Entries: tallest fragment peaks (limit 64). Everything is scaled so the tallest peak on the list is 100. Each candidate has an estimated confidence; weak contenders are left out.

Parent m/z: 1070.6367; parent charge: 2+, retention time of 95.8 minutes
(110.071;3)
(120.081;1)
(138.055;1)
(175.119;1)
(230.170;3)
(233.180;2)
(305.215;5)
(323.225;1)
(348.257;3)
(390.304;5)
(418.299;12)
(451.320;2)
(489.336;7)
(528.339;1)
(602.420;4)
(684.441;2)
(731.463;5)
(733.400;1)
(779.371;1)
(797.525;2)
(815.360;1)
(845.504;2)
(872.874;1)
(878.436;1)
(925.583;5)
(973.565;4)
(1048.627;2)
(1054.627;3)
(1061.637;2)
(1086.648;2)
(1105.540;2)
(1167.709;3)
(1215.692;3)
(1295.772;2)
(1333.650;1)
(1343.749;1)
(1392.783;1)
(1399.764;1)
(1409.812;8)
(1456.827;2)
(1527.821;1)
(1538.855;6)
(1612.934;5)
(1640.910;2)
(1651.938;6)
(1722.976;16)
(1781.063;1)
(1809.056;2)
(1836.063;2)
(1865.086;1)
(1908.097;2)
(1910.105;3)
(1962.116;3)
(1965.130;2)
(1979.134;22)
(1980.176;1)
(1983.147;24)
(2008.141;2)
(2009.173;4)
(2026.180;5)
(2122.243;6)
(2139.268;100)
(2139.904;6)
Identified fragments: 528.339 is y5; 684.441 is y6; 797.525 is y7; 925.583 is y8; 1054.627 is y9; 1167.709 is y10; 1295.772 is y11; 1409.812 is y12; 1538.855 is y13; 1651.938 is y14; 1722.976 is y15; 418.299 is b1; 489.336 is b2; 602.420 is b3; 731.463 is b4; 845.504 is b5; 973.565 is b6; 1086.648 is b7; 1215.692 is b8; 1343.749 is b9; 1456.827 is b10; 1612.934 is b11; 1809.056 is b13; 1910.105 is b14; 2009.173 is b15; 1392.783 is y12-NH3; 390.304 is a1; 1781.063 is a13; 1061.637 is precursor-H2O 2+; 305.215 is intact tag
Top hit: (+304.21)-IALENQLEQLRPVTVL, 99%
PTMs: a TMTpro tag on the N-terminus
Mass error: +0.0 ppm
From protein: Similar to RalBP1 associated Eps domain containing protein 2 (RalBP1-interacting protein 2) (Predicted) (Reps2, A6K2P2)
Location: 634-649
Protein's organism: Rattus norvegicus
Neutral mass: 2139.259 Da
Order taken from the database: P12-V13

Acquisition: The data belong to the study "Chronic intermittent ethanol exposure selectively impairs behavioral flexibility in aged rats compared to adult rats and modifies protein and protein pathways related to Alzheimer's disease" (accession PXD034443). Species of origin: Rattus norvegicus. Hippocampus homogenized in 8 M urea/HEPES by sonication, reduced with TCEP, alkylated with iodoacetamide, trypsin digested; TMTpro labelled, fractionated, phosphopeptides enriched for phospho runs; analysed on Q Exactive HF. Sample details: material: hippocampus; time: aged (70 weeks old at start); tmt mix: ethanol gavage and water gavage rats; fraction: 7. The peptides result from digestion with trypsin. Mass spectrometer used: Q Exactive HF.